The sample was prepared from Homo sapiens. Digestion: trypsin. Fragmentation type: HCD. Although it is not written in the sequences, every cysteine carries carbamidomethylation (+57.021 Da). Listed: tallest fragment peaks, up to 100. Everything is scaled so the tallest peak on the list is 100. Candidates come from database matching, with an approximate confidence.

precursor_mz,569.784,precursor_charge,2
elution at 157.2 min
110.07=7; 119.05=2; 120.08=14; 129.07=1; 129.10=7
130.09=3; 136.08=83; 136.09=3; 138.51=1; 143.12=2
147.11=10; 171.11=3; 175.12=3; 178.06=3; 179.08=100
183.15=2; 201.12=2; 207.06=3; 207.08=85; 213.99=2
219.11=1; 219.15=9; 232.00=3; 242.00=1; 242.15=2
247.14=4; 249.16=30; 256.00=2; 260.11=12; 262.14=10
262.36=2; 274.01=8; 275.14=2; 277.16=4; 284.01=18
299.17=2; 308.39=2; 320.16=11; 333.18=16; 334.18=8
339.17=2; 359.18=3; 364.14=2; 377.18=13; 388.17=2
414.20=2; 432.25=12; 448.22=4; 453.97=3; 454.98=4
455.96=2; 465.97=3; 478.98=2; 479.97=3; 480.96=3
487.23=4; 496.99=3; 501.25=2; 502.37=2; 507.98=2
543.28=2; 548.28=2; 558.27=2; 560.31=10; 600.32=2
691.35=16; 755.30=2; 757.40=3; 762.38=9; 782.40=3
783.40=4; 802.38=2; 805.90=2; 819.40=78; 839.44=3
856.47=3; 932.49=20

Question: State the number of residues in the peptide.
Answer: Peptide length = 10 residues.

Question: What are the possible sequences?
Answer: (carb)-YLGAMQVADK
Match probability: 99%
Alternative assignments: none close

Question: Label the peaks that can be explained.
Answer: 129.07 -> int(GA); 129.10 -> y1-H2O; 130.09 -> y1-NH3; 136.08 -> Imm-Y; 143.12 -> int(LG-CO); 147.11 -> y1; 171.11 -> int(LG); 179.08 -> a1; 207.08 -> b1; 242.15 -> int(LGA); 260.11 -> int(MQ); 262.14 -> y2; 299.17 -> int(QVA); 320.16 -> b2; 333.18 -> y3; 359.18 -> b3-H2O; 377.18 -> b3; 388.17 -> int(GAMQ); 414.20 -> int(QVAD); 432.25 -> y4; 448.22 -> b4; 543.28 -> y5-NH3; 560.31 -> y5; 691.35 -> y6; 762.38 -> y7; 802.38 -> y8-NH3; 819.40 -> y8; 932.49 -> y9

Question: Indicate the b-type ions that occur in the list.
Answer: b1, b2, b3 and b4.

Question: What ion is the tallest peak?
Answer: The peak at m/z 179.08 belongs to a1, i.e. the first residue (Y), charge 1+, minus CO.

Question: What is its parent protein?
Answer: Beta-catenin-like protein 1 (CTNNBL1, Q8WYA6), residues 448 to 457.